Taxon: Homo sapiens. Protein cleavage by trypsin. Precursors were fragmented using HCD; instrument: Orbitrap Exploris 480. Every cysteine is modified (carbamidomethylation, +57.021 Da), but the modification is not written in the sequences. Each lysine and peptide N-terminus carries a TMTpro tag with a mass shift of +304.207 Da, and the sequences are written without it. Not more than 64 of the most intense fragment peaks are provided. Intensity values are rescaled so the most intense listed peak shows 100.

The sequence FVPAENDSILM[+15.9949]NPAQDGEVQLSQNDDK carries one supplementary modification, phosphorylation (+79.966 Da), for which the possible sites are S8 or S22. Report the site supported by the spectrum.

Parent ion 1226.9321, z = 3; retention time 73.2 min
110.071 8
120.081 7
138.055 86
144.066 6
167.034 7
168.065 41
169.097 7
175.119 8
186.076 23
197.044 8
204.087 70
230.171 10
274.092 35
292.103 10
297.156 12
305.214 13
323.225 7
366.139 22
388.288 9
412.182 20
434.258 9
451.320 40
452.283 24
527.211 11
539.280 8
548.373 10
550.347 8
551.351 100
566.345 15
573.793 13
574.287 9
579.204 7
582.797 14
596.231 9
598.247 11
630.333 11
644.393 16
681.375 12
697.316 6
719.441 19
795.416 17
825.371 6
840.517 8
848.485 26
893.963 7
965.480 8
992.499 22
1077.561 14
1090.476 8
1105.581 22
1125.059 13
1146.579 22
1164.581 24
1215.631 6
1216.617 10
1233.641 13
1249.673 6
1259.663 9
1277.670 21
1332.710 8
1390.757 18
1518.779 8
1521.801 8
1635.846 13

Checked against b8 at 1164.581, b9 at 1277.670 and b10 at 1390.757: S22 fits, no fit for S8. The modified residue is S22: FVPAENDSILM[+15.9949]NPAQDGEVQLS[+79.9663]QNDDK.

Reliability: highly likely, 90%
Labelled peaks: 120.081 imm. F, 169.097 int. PA, 297.156 int. PAQ, 305.214 cleaved tag, 412.182 int. PAEN, 451.320 y1, 452.283 b1, 527.211 int. PAEND, 551.351 b2, 566.345 y2, 598.247 int. PAQDGE, 681.375 y3, 719.441 b4, 795.416 y4, 848.485 b5, 965.480 y15-98(2+), 992.499 y6-98, 1077.561 b7, 1090.476 y6, 1105.581 y7-98, 1146.579 b8-18, 1164.581 b8, 1233.641 y8-98, 1249.673 a9, 1259.663 b9-18, 1277.670 b9, 1332.710 y9-98, 1390.757 b10, 1518.779 y11-98